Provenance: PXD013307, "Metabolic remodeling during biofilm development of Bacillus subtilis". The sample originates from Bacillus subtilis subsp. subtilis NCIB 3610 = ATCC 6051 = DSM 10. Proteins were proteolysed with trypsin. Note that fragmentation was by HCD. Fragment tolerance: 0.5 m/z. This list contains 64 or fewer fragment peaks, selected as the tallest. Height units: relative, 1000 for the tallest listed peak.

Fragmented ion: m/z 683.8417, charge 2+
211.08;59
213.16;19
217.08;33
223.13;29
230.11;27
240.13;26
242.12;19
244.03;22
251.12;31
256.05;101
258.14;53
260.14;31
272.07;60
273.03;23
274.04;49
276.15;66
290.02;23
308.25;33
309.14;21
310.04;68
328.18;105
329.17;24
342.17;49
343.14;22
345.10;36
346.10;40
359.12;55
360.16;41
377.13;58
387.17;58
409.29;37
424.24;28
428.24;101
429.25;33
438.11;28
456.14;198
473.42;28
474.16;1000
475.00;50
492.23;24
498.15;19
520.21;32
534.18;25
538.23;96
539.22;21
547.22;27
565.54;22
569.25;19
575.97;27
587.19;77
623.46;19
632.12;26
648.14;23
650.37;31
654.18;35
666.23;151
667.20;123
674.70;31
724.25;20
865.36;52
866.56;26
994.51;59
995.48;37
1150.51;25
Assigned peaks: y2+ (260.14); y4+ (428.24); y7+ (865.36); y8+ (994.51); y10+ (1150.51); b2+ (217.08); b3+ (274.04); y2-H2O+ (242.12); y9-H2O++ (538.23); b3-H2O+ (256.05); a4+ (345.10); a5+ (474.16); y4+ 13C (429.25); y7+ 13C (866.56); y8+ 13C (995.48)
Call: DTGVEWNHPALK, 80%; alternatively other, 20%